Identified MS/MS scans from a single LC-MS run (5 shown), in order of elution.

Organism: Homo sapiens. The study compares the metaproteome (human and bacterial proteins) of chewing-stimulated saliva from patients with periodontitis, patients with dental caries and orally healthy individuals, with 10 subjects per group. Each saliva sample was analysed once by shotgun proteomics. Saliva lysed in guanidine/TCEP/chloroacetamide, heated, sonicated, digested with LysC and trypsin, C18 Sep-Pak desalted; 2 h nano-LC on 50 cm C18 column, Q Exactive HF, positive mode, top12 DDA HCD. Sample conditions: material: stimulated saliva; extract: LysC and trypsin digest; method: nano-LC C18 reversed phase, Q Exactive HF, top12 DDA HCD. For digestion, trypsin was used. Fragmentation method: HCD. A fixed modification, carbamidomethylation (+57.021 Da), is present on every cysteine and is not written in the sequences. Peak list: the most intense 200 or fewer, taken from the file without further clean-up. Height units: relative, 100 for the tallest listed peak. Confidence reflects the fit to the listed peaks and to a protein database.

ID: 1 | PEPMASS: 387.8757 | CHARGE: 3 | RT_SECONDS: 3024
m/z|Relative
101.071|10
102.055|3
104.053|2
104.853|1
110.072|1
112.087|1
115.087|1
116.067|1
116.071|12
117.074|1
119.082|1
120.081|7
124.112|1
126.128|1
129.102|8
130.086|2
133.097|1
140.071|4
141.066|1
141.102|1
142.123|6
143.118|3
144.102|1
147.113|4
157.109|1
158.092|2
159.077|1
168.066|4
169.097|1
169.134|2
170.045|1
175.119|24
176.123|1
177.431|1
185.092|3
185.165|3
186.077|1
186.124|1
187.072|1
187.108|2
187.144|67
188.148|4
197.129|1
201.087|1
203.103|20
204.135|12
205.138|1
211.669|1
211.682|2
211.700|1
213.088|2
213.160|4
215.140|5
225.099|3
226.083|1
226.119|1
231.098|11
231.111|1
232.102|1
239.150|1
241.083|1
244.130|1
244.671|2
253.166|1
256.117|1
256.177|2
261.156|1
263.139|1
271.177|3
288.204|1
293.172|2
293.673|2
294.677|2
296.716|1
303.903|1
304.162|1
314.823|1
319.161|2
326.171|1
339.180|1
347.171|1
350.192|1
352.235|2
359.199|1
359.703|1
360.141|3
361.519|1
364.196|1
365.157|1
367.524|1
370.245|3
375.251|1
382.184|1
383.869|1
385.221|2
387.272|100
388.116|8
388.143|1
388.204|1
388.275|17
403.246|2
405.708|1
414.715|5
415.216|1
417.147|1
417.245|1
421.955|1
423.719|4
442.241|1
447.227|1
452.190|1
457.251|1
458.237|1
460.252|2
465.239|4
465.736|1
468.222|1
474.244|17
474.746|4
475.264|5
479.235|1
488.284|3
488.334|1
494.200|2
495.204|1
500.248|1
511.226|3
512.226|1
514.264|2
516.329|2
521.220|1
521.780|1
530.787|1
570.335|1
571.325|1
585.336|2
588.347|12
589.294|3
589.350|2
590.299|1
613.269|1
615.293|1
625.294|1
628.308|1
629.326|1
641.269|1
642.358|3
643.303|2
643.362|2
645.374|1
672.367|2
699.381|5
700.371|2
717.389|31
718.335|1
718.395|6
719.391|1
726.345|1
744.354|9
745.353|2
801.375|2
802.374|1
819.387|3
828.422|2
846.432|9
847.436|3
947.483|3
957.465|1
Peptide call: TITEEIRDGK
Assignment confidence: 99%
PTMs: none
Elemental formula: C48H84N14O19
Backbone bonds with an ion: 9 of 9
Source protein: Keratin, type I cuticular Ha6 (KRT36, O76013)
Position in protein: 445-454
Annotated peaks:
102.055 immonium E
112.087 immonium R-NH3
129.102 y1-H2O+
130.086 y1-NH3+
147.113 y1+
186.124 y2-H2O+
187.108 y2-NH3+
187.144 a2+
188.148 a2+ M+1
197.129 b2-H2O+
203.103 TE-CO internal
204.135 y2+
205.138 y2+ M+1
213.088 TE-H2O internal
215.140 b2+
231.098 TE internal
232.102 TE internal M+1
294.677 y5++
319.161 y3+
350.192 y6-H2O++
359.199 y6++
359.703 y6++ M+1
360.141 TEE internal
385.221 IRD internal
414.715 y7-H2O++
415.216 y7-H2O++ M+1
423.719 y7++
442.241 IRDG internal
457.251 y4-H2O+
458.237 y4-NH3+
465.239 y8-H2O++
465.736 y8-H2O++ M+1
474.244 y8++
474.746 y8++ M+1
475.264 y4+
514.264 EIRD internal
521.780 y9-H2O++
530.787 y9++
570.335 y5-H2O+
571.325 y5-NH3+
588.347 y5+
589.350 y5+ M+1
699.381 y6-H2O+
717.389 y6+
718.395 y6+ M+1
828.422 y7-H2O+
846.432 y7+
847.436 y7+ M+1
947.483 y8+

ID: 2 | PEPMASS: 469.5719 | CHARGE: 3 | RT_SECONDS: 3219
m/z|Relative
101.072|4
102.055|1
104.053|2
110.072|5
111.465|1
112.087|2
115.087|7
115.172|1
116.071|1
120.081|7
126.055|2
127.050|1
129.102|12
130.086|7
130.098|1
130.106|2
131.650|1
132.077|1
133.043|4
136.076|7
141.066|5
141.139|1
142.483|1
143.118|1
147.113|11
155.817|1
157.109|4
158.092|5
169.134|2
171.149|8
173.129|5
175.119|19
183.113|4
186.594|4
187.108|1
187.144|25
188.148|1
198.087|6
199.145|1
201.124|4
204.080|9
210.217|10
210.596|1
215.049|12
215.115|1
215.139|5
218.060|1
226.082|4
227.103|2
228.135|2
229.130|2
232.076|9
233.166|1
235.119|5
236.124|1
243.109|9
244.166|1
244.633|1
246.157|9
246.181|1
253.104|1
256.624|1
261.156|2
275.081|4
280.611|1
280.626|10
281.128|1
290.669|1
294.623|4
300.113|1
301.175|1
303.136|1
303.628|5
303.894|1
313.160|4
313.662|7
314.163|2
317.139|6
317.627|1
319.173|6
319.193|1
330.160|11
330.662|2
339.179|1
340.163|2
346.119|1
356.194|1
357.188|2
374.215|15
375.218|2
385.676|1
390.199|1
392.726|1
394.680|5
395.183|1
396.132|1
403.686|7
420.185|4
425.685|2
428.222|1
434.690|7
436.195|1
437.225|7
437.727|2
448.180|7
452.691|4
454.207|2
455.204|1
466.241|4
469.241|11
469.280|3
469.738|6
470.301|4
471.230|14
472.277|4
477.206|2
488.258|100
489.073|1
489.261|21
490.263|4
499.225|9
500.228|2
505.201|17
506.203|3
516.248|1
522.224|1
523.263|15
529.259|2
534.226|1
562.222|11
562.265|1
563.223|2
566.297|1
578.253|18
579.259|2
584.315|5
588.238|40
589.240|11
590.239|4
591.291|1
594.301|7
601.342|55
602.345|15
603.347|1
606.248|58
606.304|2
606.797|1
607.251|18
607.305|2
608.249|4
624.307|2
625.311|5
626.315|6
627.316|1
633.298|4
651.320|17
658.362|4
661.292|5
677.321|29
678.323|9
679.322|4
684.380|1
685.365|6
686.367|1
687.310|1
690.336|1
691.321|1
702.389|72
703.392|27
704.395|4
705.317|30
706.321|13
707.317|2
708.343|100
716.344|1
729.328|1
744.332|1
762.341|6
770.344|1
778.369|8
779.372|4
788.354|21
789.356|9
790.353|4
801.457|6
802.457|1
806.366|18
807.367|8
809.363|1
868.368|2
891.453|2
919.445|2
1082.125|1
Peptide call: RCMGTVTLNQAR
Assignment confidence: 99%
PTMs: only the fixed ones
Elemental formula: C55H99N21O18S2
Backbone bonds with an ion: 10 of 11
Source protein: Cathelicidin antimicrobial peptide (CAMP, P49913)
Position in protein: 107-118
Annotated peaks:
101.072 immonium Q
104.053 immonium M
112.087 immonium R-NH3
133.043 immonium C(cam)
157.109 y1-H2O+
158.092 y1-NH3+
173.129 TV-CO internal
175.119 y1+
183.113 TV-H2O internal
187.144 TL-CO internal
188.148 TL-CO internal M+1
201.124 TV internal
215.115 NQ-CO internal
215.139 TL internal
228.135 LN internal
229.130 y2-NH3+
243.109 NQ internal
244.633 y4++
246.157 y2+
253.104 b4++
294.623 b5-H2O++
300.113 b2-NH3+
301.175 y5++
303.628 b5++
317.139 b2+
356.194 LNQ internal
357.188 y3-NH3+
374.215 y3+
375.218 y3+ M+1
394.680 b7-H2O++
395.183 b7-H2O++ M+1
403.686 b7++
420.185 a3+
448.180 b3+
471.230 y4-NH3+
477.206 a4+
488.258 y4+
489.261 y4+ M+1
490.263 y4+ M+2
505.201 b4+
506.203 b4+ M+1
578.253 a5+
579.259 a5+ M+1
584.315 y5-NH3+
588.238 b5-H2O+
589.240 b5-H2O+ M+1
590.239 b5-H2O+ M+2
601.342 y5+
602.345 y5+ M+1
603.347 y5+ M+2
606.248 b5+
607.251 b5+ M+1
608.249 b5+ M+2
677.321 a6+
678.323 a6+ M+1
679.322 a6+ M+2
684.380 y6-H2O+
685.365 y6-NH3+
686.367 y6-NH3+ M+1
687.310 b6-H2O+
702.389 y6+
703.392 y6+ M+1
704.395 y6+ M+2
705.317 b6+
706.321 b6+ M+1
778.369 a7+
779.372 a7+ M+1
788.354 b7-H2O+
789.356 b7-H2O+ M+1
790.353 b7-H2O+ M+2
801.457 y7+
802.457 y7+ M+1
806.366 b7+
807.367 b7+ M+1
891.453 a8+
919.445 b8+

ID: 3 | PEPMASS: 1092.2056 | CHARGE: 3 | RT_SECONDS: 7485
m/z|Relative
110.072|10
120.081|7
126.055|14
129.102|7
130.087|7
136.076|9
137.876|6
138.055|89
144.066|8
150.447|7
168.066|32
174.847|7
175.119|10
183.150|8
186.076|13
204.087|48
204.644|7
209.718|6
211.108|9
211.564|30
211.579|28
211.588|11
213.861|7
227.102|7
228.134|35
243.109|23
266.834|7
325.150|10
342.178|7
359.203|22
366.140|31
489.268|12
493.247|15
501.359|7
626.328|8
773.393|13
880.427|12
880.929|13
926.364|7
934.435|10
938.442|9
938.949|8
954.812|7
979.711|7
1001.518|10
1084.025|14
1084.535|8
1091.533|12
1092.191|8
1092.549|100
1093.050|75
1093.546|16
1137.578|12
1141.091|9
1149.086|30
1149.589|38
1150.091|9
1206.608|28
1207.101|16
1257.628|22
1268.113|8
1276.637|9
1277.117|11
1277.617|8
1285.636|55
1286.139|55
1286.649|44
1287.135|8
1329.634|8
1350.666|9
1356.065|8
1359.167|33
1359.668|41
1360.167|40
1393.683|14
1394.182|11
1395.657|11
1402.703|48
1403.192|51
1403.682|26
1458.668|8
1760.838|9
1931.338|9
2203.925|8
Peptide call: LNNQSFGTDLPLVDHQVEEHNIFHNEVK isolated at M+1
Assignment confidence: 90%
PTMs: none
Elemental formula: C144H217N41O47
Backbone bonds with an ion: 13 of 27
Source protein: Periplakin (PPL, O60437)
Position in protein: 149-176
Annotated peaks:
110.072 immonium H
120.081 immonium F
129.102 y1-H2O+
130.087 y1-NH3+
211.108 b2-NH3+
228.134 b2+
243.109 NQ internal
325.150 b3-NH3+
342.178 b3+
489.268 y4+
626.328 y5+
773.393 y6+
880.427 y14++
880.929 y14++ M+1
1084.025 y18-NH3++
1084.535 y18-NH3++ M+1
1137.578 y9+
1149.086 y19++
1149.589 y19++ M+1
1150.091 y19++ M+2
1206.608 y20++
1207.101 y20++ M+1
1276.637 y22-H2O++
1277.117 y22-NH3++
1277.617 y22-NH3++ M+1
1285.636 y22++
1286.139 y22++ M+1
1286.649 y22++ M+2
1350.666 y23-NH3++
1359.167 y23++
1359.668 y23++ M+1
1360.167 y23++ M+2
1393.683 y24-H2O++
1394.182 y24-H2O++ M+1
1395.657 y11+
1402.703 y24++
1403.192 y24++ M+1
1403.682 y24++ M+2

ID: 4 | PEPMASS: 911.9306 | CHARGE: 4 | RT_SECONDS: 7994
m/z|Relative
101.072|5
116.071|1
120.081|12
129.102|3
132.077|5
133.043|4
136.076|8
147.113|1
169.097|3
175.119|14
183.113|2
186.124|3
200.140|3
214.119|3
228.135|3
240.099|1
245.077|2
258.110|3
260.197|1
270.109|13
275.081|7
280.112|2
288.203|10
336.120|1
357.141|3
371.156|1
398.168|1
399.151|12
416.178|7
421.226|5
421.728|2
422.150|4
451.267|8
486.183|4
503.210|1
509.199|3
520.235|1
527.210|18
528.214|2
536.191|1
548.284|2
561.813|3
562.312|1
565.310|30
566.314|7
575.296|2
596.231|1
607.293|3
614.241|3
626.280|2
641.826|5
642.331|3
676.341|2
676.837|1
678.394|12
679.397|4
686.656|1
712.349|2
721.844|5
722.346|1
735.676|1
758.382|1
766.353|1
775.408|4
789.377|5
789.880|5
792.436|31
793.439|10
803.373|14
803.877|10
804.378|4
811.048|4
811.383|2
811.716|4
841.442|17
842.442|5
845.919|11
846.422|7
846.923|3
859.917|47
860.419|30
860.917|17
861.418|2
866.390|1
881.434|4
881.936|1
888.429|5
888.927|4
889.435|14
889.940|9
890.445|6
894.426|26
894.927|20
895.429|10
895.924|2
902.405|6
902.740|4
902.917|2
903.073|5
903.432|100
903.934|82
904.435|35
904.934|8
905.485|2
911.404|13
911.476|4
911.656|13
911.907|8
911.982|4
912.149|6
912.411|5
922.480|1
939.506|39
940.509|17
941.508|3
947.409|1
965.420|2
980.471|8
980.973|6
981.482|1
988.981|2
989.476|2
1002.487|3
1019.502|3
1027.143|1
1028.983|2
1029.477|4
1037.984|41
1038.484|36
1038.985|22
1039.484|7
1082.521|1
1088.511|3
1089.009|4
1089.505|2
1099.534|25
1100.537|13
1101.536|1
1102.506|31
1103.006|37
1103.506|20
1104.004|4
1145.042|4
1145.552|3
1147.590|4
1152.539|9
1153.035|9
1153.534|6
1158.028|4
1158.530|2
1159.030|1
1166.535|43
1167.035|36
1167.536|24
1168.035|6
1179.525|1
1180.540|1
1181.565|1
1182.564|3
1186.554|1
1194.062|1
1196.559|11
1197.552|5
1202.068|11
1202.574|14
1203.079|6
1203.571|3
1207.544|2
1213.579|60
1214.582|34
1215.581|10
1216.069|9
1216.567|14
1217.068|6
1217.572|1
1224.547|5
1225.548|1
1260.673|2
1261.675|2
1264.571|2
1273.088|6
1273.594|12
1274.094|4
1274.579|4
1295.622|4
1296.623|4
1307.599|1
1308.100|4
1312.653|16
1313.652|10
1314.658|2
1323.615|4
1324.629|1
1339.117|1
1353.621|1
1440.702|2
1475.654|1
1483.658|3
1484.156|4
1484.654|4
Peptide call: RNIWRDPALCCYLSPGDEQVNCFNINYLR isolated at M+1
Assignment confidence: 90%
PTMs: only the fixed ones
Elemental formula: C158H239N47O47S3
Backbone bonds with an ion: 21 of 28
Source protein: Extracellular matrix protein 1 (ECM1, Q16610)
Position in protein: 477-505
Annotated peaks:
101.072 immonium Q
120.081 immonium F
133.043 immonium C(cam)
136.076 immonium Y
169.097 PA internal
175.119 y1+
186.124 VN-CO internal
200.140 NI-CO internal
214.119 VN internal
228.135 NI internal
240.099 EQ-H2O internal
245.077 DE internal
258.110 EQ internal
270.109 PGD internal
275.081 NC internal
288.203 y2+
357.141 SPGD internal
399.151 PGDE internal
421.226 b6++
421.728 b6++ M+1
422.150 NCF internal
451.267 y3+
527.210 PGDEQ internal
528.214 PGDEQ internal M+1
536.191 NCFN internal
548.284 y4-NH3+
561.813 b9++
562.312 b9++ M+1
565.310 y4+
566.314 y4+ M+1
607.293 y9++
626.280 PGDEQV internal
641.826 b10++
642.331 b10++ M+1
678.394 y5+
679.397 y5+ M+1
712.349 y11-NH3++
721.844 b11++
722.346 b11++ M+1
775.408 y6-NH3+
792.436 y6+
793.439 y6+ M+1
803.373 b12++
803.877 b12++ M+1
804.378 b12++ M+2
811.048 b20+++
811.383 b20+++ M+1
811.716 b20+++ M+2
841.442 b6+
842.442 b6+ M+1
859.917 b13++
860.419 b13++ M+1
860.917 b13++ M+2
861.418 b13++ M+3
894.426 b14-H2O++
894.927 b14-H2O++ M+1
895.429 b14-H2O++ M+2
895.924 b14-H2O++ M+3
902.405 b22+++
902.740 b22+++ M+1
903.073 b22+++ M+2
903.432 b14++
903.934 b14++ M+1
904.435 b14++ M+2
904.934 b14++ M+3
922.480 y7-NH3+
939.506 y7+
940.509 y7+ M+1
941.508 y7+ M+2
980.471 b16++
980.973 b16++ M+1
981.482 b16++ M+2
1027.143 b25+++
1028.983 b17-H2O++
1029.477 b17-NH3++
1037.984 b17++
1038.484 b17++ M+1
1038.985 b17++ M+2
1039.484 b17++ M+3
1099.534 y8+
1100.537 y8+ M+1
1101.536 y8+ M+2
1102.506 b18++
1103.006 b18++ M+1
1103.506 b18++ M+2
1104.004 b18++ M+3
1158.028 b19-NH3++
1158.530 b19-NH3++ M+1
1159.030 b19-NH3++ M+2
1166.535 b19++
1167.035 b19++ M+1
1167.536 b19++ M+2
1168.035 b19++ M+3
1196.559 y9-NH3+
1197.552 y9-NH3+ M+1
1213.579 y9+
1214.582 y9+ M+1
1215.581 y9+ M+2
1264.571 b21-NH3++
1273.088 b21++
1273.594 b21++ M+1
1274.094 b21++ M+2
1295.622 y10-NH3+
1296.623 y10-NH3+ M+1
1312.653 y10+
1313.652 y10+ M+1
1314.658 y10+ M+2
1353.621 y22++
1440.702 y11+
1483.658 b24++
1484.156 b24++ M+1
1484.654 b24++ M+2

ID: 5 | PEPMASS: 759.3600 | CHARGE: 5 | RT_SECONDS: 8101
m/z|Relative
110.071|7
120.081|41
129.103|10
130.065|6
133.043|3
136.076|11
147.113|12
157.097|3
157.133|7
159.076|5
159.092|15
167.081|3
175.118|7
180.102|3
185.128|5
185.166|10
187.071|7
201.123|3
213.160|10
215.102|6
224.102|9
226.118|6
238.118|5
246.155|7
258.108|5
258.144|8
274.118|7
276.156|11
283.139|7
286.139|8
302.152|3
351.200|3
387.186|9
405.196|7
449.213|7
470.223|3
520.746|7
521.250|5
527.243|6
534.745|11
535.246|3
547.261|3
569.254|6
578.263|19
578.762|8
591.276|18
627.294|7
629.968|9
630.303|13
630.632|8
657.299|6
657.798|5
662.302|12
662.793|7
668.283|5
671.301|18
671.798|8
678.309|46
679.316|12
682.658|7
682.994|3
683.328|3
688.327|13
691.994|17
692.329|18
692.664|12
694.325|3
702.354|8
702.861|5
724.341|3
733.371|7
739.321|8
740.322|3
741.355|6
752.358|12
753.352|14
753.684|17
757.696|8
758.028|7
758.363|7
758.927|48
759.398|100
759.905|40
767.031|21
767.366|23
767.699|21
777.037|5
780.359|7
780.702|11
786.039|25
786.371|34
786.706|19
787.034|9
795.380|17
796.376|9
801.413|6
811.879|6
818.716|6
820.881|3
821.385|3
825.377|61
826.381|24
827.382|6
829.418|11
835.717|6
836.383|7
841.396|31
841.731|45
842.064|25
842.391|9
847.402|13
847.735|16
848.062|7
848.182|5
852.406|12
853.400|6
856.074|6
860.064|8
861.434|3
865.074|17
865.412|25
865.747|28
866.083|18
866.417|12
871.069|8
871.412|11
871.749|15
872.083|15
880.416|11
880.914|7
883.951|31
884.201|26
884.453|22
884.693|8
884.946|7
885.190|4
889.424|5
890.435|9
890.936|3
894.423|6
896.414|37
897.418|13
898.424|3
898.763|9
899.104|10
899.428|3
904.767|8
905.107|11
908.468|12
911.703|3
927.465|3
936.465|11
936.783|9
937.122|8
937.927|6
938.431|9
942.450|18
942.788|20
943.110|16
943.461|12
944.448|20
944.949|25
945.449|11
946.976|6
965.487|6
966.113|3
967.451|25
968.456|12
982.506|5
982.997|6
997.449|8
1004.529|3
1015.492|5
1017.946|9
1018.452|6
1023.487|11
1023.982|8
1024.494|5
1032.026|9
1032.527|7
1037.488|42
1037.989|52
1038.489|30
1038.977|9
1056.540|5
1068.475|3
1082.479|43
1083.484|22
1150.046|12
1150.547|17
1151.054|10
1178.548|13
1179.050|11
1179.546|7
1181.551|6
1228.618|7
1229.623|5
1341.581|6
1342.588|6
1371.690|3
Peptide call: LDTSRDGWHSWPIAHQWPQGPSAVDAAFSWEEK isolated at M+1
Assignment confidence: 90%
PTMs: none
Elemental formula: C173H239N47O51
Backbone bonds with an ion: 21 of 32
Source protein: Hemopexin (HPX, P02790)
Position in protein: 285-317
Annotated peaks:
110.071 immonium H
120.081 immonium F
129.103 y1-H2O+
147.113 y1+
157.133 IA-CO internal
159.076 SA internal
159.092 immonium W
185.128 IA internal
187.071 DA internal
201.123 a2+
215.102 VD internal
226.118 PQ internal
258.108 DAA internal
258.144 y2-H2O+
274.118 SW internal
276.156 y2+
283.139 PQG internal
286.139 AVD internal
387.186 y3-H2O+
405.196 y3+
470.223 PSAVD internal
534.745 b9++
535.246 b9++ M+1
569.254 b10-H2O++
578.263 b10++
578.762 b10++ M+1
591.276 y4+
629.968 b16+++
630.303 b16+++ M+1
630.632 b16+++ M+2
662.302 b11-H2O++
662.793 b11-NH3++
671.301 b11++
671.798 b11++ M+1
678.309 y5+
679.316 y5+ M+1
688.327 b6+
691.994 b17+++
692.329 b17+++ M+1
692.664 b17+++ M+2
724.341 b18+++
767.031 b19+++
767.366 b19+++ M+1
767.699 b19+++ M+2
786.039 b20+++
786.371 b20+++ M+1
786.706 b20+++ M+2
787.034 b20+++ M+3
825.377 y6+
826.381 y6+ M+1
827.382 y6+ M+2
847.402 b22+++
847.735 b22+++ M+1
880.416 b15++
880.914 b15++ M+1
896.414 y7+
897.418 y7+ M+1
898.424 y7+ M+2
899.428 y7+ M+3
942.450 b25+++
942.788 b25+++ M+1
944.448 b16++
944.949 b16++ M+1
945.449 b16++ M+2
967.451 y8+
968.456 y8+ M+1
1037.488 b17++
1037.989 b17++ M+1
1038.489 b17++ M+2
1082.479 y9+
1083.484 y9+ M+1
1150.046 b19++
1150.547 b19++ M+1
1151.054 b19++ M+2
1178.548 b20++
1179.050 b20++ M+1
1179.546 b20++ M+2
1181.551 y10+